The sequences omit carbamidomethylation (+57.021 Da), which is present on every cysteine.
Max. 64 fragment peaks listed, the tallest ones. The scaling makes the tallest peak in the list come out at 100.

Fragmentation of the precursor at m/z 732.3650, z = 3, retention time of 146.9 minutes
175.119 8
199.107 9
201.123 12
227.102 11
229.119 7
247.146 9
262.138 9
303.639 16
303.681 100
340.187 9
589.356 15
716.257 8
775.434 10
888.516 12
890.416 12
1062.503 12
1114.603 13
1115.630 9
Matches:
#1 LDTNDFFVEPEIWTLLDK	90%
Modified residues: none
Molecular formula: C103H151N21O32
Theoretical neutral mass: 2194.0834 Da
Precursor error: -4.7 ppm
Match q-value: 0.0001
Protein match: Sucrose phosphorylase (gtfA, P10249)
Residues: 202-219
Organism: Streptococcus mutans
Precursor neutral mass: 2194.073 Da
Interpreted peaks:
a2: 201.123
b2: 229.119
y2: 262.138
PEI internal: 340.187
y5: 589.356
y6: 775.434
y7: 888.516
y9: 1114.603

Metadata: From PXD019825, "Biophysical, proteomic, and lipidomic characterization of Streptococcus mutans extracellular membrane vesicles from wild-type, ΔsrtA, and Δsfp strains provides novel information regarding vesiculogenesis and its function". organism=Streptococcus mutans serotype C. Digestion of the proteins employed trypsin. Data were collected on Q Exactive HF.